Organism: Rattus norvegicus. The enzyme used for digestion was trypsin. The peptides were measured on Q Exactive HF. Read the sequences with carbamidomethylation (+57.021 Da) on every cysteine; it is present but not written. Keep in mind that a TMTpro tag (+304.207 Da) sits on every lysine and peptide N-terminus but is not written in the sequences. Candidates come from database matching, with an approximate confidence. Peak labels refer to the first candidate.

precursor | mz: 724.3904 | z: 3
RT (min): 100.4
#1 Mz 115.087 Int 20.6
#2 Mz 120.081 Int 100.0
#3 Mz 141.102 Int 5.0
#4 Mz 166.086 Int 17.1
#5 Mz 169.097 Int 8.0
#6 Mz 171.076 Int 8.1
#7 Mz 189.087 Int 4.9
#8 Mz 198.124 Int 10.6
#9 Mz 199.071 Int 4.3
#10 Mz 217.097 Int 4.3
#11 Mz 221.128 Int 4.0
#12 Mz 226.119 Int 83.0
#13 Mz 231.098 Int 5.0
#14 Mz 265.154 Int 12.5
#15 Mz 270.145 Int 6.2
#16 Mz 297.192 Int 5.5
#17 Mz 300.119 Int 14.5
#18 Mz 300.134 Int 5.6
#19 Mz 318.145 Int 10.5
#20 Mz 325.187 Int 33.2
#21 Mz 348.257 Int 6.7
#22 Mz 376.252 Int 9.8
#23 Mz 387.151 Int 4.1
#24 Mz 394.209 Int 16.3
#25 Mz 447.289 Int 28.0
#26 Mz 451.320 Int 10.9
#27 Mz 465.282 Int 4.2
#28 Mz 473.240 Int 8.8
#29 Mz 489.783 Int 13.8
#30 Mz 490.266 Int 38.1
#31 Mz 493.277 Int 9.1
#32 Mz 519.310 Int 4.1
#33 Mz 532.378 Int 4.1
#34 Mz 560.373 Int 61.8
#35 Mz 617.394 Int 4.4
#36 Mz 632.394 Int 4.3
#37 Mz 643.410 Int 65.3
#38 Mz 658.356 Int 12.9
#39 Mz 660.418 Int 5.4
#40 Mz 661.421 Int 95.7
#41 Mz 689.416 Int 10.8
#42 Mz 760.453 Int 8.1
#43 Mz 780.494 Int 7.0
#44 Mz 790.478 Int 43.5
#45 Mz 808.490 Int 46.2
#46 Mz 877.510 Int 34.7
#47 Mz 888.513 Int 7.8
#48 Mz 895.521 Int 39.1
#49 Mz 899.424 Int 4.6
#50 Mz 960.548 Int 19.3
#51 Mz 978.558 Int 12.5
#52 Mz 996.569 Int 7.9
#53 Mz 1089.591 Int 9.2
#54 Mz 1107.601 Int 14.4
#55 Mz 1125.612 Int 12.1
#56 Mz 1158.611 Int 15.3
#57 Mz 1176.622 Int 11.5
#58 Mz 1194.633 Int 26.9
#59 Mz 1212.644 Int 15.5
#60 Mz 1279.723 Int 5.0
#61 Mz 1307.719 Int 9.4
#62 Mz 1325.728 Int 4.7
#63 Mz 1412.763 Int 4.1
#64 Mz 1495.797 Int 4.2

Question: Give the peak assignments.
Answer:
120.081  imm F
141.102  internal PA-CO
166.086  y1
169.097  internal PA
171.076  internal ST-H2O
189.087  internal ST
198.124  internal PQ-CO
226.119  internal PQ
231.098  internal TE
265.154  y2
270.145  internal TPA
325.187  internal PQV
348.257  a1
376.252  b1
394.209  internal PAPQ
447.289  b2
473.240  y4-NH3
490.266  y4
493.277  internal PAPQV
532.378  a3
560.373  b3
643.410  b4-H2O
658.356  y6
661.421  b4
780.494  a5
790.478  b5-H2O
808.490  b5
877.510  b6-H2O
895.521  b6
978.558  b7-H2O
996.569  b7
1107.601  b8-H2O
1125.612  b8
1194.633  b9-H2O
1212.644  b9
1307.719  b10-H2O
1325.728  b10
1412.763  b11
1495.797  b12-H2O

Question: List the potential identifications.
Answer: AAITFSTESLSTPAPQVF
Reliability: 0.99
Other possibilities: nothing close

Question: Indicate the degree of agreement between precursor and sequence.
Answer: m/z (calc) = 724.3900; error = +0.5 ppm.

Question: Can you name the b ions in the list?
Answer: b1, b2, b3, b4, b5, b6, b7, b8, b9, b10 and b11.

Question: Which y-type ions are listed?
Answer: y1, y2, y4 and y6.